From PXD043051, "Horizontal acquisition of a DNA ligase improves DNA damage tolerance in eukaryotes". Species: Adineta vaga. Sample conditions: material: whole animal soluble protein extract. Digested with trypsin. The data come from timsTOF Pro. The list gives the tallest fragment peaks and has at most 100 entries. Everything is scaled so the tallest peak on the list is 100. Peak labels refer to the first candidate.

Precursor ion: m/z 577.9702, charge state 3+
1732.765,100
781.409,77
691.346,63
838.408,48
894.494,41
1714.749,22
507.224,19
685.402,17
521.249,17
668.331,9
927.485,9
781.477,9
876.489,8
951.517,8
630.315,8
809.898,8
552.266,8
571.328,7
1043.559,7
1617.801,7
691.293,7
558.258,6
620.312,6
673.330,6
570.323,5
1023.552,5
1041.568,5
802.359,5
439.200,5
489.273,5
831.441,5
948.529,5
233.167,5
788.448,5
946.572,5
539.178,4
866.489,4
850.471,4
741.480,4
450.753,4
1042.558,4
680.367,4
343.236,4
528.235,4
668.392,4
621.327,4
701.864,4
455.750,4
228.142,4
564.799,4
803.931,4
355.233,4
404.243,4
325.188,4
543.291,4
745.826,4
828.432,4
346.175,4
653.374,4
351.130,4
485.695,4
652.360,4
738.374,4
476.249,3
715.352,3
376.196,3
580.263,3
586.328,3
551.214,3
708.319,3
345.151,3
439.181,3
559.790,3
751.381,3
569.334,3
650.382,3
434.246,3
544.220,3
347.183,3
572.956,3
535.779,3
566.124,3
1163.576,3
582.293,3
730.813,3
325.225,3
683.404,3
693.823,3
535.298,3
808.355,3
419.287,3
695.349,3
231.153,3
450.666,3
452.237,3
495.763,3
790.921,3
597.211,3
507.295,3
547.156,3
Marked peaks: y4 507.22, y6 +LA 691.35, y6++ 346.18, y7 +F 838.41, y8++ +I 476.25, y10 +PD 1163.58, y10++ 582.29, y12++ +PE 695.35, y14++ +TK 809.90, b3 +LTK 343.24, b5 +PE 569.33, b7 +PD 781.41, b8 +I 894.49, b9 +F 1041.57, y6-H2O 673.33, b3-H2O 325.23, b6-NH3++ 325.19, b8-H2O 876.49, b9-H2O 1023.55, int(PEPD) 439.18, int(DIFL) 489.27, int(PEPDI) 552.27, int(PDIFL) 586.33
Candidate sequences: {"LTKPEPDIFLAC(cam)AEK": 0.99}
Molecular formula: C78H126N18O24S | Matched intensity: 42% | Bonds covered: 7 of 14 | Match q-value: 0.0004 | Order not fixed by the main ion series: T2-K3, P4-E5, P6-D7, L10-A11, C12-K15